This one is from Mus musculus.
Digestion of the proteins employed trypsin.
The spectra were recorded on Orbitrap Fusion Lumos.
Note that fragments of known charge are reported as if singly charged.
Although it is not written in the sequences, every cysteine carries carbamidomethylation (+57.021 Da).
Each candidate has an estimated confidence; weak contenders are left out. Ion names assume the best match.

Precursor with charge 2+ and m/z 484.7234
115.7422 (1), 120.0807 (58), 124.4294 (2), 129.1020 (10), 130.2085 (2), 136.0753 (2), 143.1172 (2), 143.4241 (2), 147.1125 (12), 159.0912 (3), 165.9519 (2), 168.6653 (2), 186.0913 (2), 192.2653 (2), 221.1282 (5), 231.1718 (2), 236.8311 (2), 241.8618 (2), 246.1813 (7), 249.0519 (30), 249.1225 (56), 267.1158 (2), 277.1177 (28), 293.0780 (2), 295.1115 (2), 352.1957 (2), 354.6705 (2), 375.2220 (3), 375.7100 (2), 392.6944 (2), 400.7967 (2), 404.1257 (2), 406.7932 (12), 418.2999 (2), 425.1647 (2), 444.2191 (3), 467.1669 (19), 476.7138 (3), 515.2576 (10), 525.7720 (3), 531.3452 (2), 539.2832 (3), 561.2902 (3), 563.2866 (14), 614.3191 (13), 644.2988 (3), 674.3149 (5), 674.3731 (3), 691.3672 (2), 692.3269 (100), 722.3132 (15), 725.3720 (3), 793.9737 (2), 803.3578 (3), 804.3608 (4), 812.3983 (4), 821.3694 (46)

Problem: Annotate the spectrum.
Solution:
147.1125 y1
246.1813 y2
375.2220 y3
563.2866 y5
692.3269 y6
821.3694 y7
277.1177 b2
129.1020 y1-H2O
674.3149 y6-H2O
803.3578 y7-H2O
249.1225 a2
120.0807 imm F

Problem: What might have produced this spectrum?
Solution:
* FEEGMEVK - 0.99

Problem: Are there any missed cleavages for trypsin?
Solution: Missed sites: 0.

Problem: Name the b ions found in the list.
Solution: b2.

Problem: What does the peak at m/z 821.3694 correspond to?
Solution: It is y7 at m/z 821.3694: the last 7 residues (EEGMEVK), charge 1+.

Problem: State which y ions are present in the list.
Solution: y1, y2, y3, y5, y6 and y7.